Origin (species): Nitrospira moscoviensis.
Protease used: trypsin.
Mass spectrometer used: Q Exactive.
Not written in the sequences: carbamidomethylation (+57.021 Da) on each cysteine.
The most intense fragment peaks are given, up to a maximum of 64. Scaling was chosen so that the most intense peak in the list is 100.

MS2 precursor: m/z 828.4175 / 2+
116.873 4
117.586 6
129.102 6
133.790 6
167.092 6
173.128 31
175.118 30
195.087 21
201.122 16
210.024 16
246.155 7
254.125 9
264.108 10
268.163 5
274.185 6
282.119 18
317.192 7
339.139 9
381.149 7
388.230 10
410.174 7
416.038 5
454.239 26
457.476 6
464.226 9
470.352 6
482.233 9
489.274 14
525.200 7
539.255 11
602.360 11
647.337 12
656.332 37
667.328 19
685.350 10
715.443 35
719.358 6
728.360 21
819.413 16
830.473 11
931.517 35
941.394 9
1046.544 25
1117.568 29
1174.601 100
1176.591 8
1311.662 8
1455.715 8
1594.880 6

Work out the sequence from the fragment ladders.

Charge 2+ and m/z 828.4175 put the neutral mass of the precursor at 1654.820 Da.

y ions: C-terminus first, starting mass water plus a proton (19.018):
y1 175.118: +156.100 = R
y2 246.155: +71.037 = A
y3 317.192: +71.037 = A
y4 388.230: +71.038 = A
y5 489.274: +101.044 = T
y6 602.360: +113.086 = L/I
y7 715.443: +113.083 = L/I
y8 830.473: +115.030 = D
y9 931.517: +101.044 = T
y10 1046.544: +115.027 = D
y(n) 1174.601: +128.057 = a gap that could be Q, or A + G
y(n) 1311.662: +137.061 = H
y(n) 1455.715: +144.053 = a gap that could be G + S
The last y ion falls 200.11 short of MH+, which corresponds to a gap that could be L/I + S, or T + V

With a proton (1.007) as the starting point, the b ladder from the N-terminus reads:
b2 201.122: +200.115 = a gap that could be L/I + S, or T + V
b(n) 482.233: +281.111 = an unresolved gap
b(n) 539.255: +57.022 = G
b(n) 941.394: +402.139 = an unresolved gap

Given the precursor mass, the b ion at 539.255 and the y ion at 1046.544 break bonds that are 71.04 apart: A

Sequence with mass gaps: [200.115][144.053]HGADTDLLTAAAR. Leu and Ile weigh the same, so both are written L.

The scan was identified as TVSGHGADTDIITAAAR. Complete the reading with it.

200.115: TV, 200.116 by calculation
144.053: SG, 144.053 by calculation
Whole peptide: calculated 1654.827 Da, measured 1654.820.

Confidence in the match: 99%
Fragment ions: 167.09 (internal-GH-CO) | 173.13 (a2) | 175.12 (y1) | 195.09 (internal-GH) | 201.12 (b2) | 246.16 (y2) | 264.11 (internal-SGH-H2O) | 282.12 (internal-SGH) | 317.19 (y3) | 339.14 (internal-SGHG) | 381.15 (internal-HGAD) | 388.23 (y4) | 454.24 (a5) | 464.23 (b5-H2O) | 482.23 (b5) | 489.27 (y5) | 539.26 (b6) | 602.36 (y6) | 656.33 (y13++) | 715.44 (y7) | 719.36 (y15-H2O++) | 728.36 (y15++) | 819.41 (parent-H2O++) | 830.47 (y8) | 931.52 (y9) | 941.39 (b10) | 1046.54 (y10) | 1174.60 (y12) | 1311.66 (y13) | 1455.72 (y15)